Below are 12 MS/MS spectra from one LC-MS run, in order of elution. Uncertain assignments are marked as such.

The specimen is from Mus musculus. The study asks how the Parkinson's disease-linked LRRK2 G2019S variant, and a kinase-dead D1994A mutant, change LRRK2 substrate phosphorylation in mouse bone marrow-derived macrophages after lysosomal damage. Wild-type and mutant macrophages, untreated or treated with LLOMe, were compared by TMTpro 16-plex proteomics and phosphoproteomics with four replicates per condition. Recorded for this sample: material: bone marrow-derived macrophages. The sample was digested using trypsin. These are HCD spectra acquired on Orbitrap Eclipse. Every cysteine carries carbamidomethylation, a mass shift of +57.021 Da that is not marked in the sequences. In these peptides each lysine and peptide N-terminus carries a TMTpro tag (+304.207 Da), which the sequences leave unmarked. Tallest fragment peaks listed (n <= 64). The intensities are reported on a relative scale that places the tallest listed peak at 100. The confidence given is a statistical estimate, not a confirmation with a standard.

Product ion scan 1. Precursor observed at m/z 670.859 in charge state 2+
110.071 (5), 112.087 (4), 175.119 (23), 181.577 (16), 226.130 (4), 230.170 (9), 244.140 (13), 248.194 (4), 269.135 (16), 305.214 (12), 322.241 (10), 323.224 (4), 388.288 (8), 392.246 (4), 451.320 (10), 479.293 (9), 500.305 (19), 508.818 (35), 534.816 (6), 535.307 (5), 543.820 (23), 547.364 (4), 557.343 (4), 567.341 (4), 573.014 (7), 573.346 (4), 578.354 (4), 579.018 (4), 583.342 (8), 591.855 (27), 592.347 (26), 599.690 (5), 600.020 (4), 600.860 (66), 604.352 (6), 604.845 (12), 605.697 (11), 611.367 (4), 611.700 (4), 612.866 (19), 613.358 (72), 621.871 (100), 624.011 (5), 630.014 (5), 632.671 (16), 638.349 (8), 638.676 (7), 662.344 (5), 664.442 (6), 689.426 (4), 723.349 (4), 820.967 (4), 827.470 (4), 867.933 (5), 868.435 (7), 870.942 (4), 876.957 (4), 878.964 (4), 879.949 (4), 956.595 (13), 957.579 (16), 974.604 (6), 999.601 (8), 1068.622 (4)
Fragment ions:
y1	175.119
b3	689.426
b6	999.601
b6++	500.305
y2-H3PO4	244.140
b7-H3PO4	1068.622
b7-H3PO4++	534.816
p-H3PO4++	621.871
p-NH3++	662.344
immonium R-NH3	112.087
intact tag	305.214
Plausible peptides:
  VREGPRS[+79.9663]R, long shot, 35%

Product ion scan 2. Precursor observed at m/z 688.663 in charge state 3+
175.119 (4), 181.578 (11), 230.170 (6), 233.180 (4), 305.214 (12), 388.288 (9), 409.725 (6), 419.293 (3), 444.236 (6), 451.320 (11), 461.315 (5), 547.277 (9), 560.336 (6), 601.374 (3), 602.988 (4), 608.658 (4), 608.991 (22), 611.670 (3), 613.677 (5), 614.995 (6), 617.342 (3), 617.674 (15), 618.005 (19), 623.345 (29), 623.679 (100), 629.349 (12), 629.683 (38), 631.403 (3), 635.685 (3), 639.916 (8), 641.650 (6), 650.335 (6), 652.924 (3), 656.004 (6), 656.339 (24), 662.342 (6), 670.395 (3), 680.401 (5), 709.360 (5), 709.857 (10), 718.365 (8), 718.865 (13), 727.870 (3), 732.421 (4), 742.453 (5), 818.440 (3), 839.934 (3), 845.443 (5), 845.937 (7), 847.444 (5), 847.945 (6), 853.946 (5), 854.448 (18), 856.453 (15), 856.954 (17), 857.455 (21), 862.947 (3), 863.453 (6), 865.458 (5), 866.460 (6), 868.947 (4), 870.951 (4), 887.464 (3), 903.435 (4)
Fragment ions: none
Plausible peptides: not identified

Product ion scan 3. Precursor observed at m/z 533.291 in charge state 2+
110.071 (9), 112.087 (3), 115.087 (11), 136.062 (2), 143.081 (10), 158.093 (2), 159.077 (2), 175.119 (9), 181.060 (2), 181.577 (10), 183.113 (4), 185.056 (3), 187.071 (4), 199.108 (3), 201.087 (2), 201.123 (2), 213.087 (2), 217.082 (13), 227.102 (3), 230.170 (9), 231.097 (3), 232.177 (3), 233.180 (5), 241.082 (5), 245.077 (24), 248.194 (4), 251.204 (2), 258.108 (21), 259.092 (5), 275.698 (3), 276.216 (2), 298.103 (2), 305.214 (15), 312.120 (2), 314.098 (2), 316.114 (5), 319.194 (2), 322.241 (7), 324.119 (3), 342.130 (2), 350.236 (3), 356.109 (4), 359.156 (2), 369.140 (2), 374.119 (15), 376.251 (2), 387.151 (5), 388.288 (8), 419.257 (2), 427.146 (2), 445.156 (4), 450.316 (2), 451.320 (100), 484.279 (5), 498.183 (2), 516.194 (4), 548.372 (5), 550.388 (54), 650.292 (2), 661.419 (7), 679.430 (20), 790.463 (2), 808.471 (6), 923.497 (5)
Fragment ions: none
Plausible peptides: no reliable match

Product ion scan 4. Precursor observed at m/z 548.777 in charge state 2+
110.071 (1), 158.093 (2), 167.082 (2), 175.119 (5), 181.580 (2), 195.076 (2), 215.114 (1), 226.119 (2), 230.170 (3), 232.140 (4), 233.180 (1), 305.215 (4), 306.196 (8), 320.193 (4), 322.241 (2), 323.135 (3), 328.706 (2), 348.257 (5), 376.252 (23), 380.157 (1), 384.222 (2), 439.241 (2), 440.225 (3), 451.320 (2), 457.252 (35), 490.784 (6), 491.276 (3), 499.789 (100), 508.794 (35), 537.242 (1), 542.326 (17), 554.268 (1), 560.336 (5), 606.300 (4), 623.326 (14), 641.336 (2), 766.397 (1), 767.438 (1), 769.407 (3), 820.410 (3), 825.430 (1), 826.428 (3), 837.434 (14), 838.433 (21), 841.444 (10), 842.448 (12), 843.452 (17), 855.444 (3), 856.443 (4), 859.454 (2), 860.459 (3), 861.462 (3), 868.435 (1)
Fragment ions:
y1	175.119
y2	232.140
y4	457.252
b1	376.252
y1-NH3	158.093
y2-NH3	215.114
y4-H2O	439.241
y4-NH3	440.225
y6-H3PO4	623.326
b3-H3PO4	542.326
b5-H3PO4	767.438
a1	348.257
p-H3PO4++	499.789
internal PQ	226.119
intact tag	305.215
Plausible peptides:
  APS[+79.9663]PQGR, likely, 80%

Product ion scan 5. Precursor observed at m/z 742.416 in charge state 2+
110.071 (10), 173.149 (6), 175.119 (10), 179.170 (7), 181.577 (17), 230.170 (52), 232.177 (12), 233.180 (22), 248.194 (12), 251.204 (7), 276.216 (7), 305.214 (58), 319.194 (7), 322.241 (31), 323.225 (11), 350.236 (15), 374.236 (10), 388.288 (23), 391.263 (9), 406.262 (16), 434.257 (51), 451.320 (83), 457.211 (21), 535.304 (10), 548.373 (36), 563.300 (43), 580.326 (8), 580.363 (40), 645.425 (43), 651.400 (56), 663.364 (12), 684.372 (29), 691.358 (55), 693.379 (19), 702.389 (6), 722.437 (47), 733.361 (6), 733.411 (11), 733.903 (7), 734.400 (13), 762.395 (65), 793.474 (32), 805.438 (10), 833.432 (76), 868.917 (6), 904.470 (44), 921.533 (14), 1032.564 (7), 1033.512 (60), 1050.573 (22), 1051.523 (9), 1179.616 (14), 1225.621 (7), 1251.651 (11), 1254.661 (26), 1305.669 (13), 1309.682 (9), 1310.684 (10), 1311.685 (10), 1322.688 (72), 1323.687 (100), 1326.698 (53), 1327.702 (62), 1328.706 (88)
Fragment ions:
y1	451.320
y2	580.363
y3	651.400
y4	722.437
y5	793.474
y6	921.533
y7	1050.573
b1	434.257
b2	563.300
b3	691.358
b4	762.395
b5	833.432
b6	904.470
b7	1033.512
y7-H2O	1032.564
a1	406.262
a2	535.304
a3	663.364
a4	734.400
a5	805.438
p-H2O++	733.411
p-NH3++	733.903
intact tag	305.214
Plausible peptides:
  EEQAAAEK, near certain, 99%
Calculated mass: 1482.8175 Da | Share of listed intensity explained: 47% | Bond coverage: 7 of 7 | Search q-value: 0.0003

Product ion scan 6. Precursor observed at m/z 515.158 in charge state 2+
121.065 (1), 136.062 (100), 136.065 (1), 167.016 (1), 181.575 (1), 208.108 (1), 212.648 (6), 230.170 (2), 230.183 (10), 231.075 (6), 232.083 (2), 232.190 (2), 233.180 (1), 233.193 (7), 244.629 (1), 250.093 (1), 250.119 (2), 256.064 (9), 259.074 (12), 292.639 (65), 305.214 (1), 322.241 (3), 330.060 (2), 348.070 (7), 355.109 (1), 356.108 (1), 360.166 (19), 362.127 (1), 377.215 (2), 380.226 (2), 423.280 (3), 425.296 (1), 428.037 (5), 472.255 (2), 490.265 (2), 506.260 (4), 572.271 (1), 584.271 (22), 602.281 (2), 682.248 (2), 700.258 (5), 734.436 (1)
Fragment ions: none
Plausible peptides: unassigned

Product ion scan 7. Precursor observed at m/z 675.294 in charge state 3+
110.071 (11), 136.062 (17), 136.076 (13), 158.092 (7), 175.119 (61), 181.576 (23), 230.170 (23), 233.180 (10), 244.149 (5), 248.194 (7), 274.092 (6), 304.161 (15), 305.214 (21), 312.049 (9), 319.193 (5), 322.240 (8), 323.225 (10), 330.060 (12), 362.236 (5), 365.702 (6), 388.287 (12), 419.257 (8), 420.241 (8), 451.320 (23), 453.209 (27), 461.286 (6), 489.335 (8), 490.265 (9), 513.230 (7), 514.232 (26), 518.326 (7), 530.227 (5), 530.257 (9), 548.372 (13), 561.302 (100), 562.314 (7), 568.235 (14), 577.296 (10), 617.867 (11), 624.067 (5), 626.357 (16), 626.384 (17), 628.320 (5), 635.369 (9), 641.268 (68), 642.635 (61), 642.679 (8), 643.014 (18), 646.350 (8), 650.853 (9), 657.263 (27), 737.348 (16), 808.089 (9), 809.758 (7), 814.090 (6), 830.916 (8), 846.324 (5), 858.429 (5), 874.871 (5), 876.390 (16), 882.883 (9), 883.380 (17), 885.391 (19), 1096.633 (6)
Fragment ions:
y1	175.119
y3	453.209
y4	568.235
y6	846.324
b1	419.257
b2	518.326
y1-NH3	158.092
b10-H3PO4++	737.348
b12-H3PO4++	876.390
p-H3PO4+++	642.635
immonium Y	136.076
intact tag	305.214
Plausible peptides:
  NVYS[+79.9663]SSRYDDYDR, long shot, 30%
  NVYSS[+79.9663]SRYDDYDR, long shot, 25%
  NVYSSS[+79.9663]RYDDYDR, long shot, 20%

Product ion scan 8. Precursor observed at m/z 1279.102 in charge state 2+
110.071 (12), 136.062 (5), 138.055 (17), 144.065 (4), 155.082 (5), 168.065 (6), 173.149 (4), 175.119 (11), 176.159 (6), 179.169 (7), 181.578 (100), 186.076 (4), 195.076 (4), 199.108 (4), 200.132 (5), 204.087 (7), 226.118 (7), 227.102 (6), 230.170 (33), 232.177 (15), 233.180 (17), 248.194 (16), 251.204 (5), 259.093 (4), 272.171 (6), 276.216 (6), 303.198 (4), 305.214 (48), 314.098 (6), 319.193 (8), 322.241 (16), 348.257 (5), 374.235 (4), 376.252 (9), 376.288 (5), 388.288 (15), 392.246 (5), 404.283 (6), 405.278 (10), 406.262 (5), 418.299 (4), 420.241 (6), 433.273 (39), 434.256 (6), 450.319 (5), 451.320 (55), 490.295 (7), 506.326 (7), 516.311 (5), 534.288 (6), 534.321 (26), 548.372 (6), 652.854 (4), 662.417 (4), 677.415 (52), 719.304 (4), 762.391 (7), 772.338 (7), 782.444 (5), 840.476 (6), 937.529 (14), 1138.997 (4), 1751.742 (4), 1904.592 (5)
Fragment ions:
y1	451.320
y3	677.415
y4	840.476
y5	937.529
b1	433.273
b2	534.321
b2-H2O	516.311
a1	405.278
a2	506.326
intact tag	305.214
Plausible peptides:
  QTPQS[+79.9663]SDESFEPYPEK, toss-up, 50%
  QTPQSS[+79.9663]DESFEPYPEK, long shot, 35%

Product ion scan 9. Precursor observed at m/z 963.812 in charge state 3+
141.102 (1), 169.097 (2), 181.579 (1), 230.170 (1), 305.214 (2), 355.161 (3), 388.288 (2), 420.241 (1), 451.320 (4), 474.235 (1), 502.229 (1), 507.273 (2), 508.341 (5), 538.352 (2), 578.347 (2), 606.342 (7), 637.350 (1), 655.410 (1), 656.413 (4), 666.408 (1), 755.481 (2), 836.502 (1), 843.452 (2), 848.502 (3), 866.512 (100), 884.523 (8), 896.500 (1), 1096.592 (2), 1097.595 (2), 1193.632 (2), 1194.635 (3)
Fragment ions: none
Plausible peptides: unassigned

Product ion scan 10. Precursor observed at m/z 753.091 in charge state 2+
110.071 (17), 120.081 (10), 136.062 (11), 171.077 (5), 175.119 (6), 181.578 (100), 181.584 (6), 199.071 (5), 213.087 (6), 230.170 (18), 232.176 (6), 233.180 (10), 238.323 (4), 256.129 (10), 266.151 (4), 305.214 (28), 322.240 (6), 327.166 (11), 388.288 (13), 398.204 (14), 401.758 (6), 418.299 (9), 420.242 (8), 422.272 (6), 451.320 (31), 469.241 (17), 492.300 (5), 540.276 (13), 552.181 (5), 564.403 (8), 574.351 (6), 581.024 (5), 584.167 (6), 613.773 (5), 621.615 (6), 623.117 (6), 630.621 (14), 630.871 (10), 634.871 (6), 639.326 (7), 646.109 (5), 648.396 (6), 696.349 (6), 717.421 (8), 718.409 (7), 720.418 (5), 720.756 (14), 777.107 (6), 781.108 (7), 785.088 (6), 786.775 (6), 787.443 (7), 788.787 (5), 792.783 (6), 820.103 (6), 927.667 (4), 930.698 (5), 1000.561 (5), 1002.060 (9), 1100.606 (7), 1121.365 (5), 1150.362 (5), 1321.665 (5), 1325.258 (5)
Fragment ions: none
Plausible peptides: unidentified

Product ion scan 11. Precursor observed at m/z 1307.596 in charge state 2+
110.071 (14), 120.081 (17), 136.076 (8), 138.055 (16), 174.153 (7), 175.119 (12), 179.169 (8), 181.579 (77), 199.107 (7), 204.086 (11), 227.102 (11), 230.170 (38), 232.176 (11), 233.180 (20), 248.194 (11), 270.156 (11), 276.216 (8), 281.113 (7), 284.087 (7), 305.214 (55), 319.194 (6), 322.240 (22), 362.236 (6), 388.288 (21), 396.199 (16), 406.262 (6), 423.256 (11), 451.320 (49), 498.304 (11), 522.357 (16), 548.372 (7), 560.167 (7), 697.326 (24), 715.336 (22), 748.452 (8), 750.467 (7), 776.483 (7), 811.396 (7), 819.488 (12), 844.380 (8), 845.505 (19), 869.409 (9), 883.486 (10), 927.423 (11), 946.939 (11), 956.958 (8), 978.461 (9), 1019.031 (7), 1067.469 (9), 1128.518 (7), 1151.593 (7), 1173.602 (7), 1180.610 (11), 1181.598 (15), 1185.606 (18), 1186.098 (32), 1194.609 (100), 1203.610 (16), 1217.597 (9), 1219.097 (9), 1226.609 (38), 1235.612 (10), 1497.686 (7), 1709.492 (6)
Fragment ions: none
Plausible peptides: none found

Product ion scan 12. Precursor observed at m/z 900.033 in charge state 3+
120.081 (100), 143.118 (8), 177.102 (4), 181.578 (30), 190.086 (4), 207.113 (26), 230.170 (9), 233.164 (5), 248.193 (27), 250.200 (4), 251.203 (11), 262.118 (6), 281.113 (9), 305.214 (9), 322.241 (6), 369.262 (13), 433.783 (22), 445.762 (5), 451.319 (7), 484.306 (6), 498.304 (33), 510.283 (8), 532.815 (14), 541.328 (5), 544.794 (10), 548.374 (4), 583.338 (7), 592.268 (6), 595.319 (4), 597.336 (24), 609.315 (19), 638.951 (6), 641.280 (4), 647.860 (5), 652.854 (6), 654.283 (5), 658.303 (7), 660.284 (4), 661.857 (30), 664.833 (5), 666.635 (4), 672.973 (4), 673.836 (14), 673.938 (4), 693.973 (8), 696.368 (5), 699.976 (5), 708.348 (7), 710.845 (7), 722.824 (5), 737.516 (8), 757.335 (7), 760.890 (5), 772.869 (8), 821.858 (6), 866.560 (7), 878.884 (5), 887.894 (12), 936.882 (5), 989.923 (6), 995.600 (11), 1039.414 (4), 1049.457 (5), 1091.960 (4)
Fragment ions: none
Plausible peptides: not identified